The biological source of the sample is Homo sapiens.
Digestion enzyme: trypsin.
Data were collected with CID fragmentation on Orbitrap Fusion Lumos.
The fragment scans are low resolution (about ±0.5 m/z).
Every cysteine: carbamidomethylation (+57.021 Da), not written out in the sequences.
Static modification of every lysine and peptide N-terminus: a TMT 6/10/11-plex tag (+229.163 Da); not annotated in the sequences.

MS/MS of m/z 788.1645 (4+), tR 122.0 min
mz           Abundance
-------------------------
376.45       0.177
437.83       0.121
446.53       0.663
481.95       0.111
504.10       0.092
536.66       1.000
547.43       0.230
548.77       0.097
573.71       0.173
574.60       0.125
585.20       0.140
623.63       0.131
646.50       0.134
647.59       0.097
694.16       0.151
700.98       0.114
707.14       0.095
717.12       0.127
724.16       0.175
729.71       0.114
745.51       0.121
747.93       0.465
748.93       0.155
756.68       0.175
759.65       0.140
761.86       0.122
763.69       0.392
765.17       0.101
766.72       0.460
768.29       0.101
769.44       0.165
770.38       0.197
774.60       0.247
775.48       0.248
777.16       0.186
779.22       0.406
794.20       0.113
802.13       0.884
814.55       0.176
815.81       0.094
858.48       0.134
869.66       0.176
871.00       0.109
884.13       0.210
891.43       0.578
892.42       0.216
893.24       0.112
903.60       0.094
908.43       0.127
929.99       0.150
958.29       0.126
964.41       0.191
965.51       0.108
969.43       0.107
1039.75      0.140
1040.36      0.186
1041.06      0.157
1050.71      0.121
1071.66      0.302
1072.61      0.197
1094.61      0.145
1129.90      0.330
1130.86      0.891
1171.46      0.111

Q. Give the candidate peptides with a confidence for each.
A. GGNCLLNIPKPDEAYSAPSCGNK
Conf.: firm, 99%
Other candidates: none

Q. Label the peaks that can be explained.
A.
- 376.45: y1
- 446.53: y6++
- 481.95: y7++
- 547.43: y3
- 707.14: y11++
- 763.69: b10++
- 869.66: b12++
- 891.43: y6
- 892.42: y6 isotope
- 1040.36: y15++
- 1071.66: b8
- 1072.61: b8 isotope
- 1094.61: b16++
- 1129.90: b17++

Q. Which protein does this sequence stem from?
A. Disintegrin and metalloproteinase domain-containing protein 9 (ADAM9, Q13443), residues 398 to 420.

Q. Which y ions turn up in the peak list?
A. y1, y3, y6, y7, y11 and y15.

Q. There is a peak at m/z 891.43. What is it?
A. The ion y6 gives the peak at m/z 891.43; it corresponds to the last 6 residues (PSCGNK), charge 1+.